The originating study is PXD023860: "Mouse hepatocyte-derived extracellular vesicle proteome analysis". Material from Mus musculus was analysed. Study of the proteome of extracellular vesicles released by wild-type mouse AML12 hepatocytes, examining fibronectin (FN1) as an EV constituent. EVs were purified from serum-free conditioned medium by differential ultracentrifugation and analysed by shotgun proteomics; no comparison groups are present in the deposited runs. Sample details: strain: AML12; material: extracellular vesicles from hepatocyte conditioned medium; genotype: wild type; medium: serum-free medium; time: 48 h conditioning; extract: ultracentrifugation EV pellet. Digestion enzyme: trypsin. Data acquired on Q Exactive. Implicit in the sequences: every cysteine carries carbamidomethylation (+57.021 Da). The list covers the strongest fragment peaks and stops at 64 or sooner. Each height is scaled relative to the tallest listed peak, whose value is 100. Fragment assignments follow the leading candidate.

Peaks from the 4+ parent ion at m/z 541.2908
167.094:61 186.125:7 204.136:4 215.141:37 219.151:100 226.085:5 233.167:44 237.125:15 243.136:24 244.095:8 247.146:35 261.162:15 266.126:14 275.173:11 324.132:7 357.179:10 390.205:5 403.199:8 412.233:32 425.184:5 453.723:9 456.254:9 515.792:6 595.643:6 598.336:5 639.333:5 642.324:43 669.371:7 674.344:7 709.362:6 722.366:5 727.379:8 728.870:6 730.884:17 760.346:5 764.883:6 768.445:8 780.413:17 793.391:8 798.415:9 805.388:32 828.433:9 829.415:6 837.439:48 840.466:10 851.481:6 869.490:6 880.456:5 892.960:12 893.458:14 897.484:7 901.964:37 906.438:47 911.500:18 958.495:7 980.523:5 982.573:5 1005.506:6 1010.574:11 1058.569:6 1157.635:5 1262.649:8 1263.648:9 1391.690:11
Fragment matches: none made
Proposed sequence: none found
Observed mass: 2161.134 Da